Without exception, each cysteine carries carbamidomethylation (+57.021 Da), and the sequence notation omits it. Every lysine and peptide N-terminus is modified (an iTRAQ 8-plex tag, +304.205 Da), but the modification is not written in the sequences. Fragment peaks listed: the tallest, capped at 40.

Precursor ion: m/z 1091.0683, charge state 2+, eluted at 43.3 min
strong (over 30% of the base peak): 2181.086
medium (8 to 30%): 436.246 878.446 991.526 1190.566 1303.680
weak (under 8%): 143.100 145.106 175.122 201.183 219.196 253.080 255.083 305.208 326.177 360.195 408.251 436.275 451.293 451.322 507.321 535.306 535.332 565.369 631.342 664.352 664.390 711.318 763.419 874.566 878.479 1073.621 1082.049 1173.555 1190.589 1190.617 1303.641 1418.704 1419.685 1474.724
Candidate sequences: {"MVEVDIPQSLFEEQGR": "99%"}
PTMs: only the fixed ones; Chemical formula: C88[13C]7H153N24[15N]O31S; Calculated monoisotopic mass: 2180.1090 Da; Share of listed intensity explained: 69%; Order not fixed by the main ion series: P7-S9, L10-E13, Q14-G15
What each peak is: 175.12 -> y1 | 360.20 -> y3 | 1190.59 -> y10 | 1303.64 -> y11 | 1418.70 -> y12 | 436.25 -> b1 | 535.33 -> b2 | 664.35 -> b3 | 763.42 -> b4 | 878.45 -> b5 | 991.53 -> b6 | 1303.68 -> b9 | 1173.56 -> y10-NH3 | 408.25 -> a1 | 507.32 -> a2 | 1082.05 -> parent-H2O++ | 2181.09 -> parent | 305.21 -> cleaved tag

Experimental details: Sample organism: Arachis hypogaea. Recorded for this sample: run type: fraction series; material: shell; extract: high-pH reversed-phase peptide fraction; itraq channels: mixed treatment conditions. Cleavage enzyme: trypsin. The instrument was TripleTOF 5600.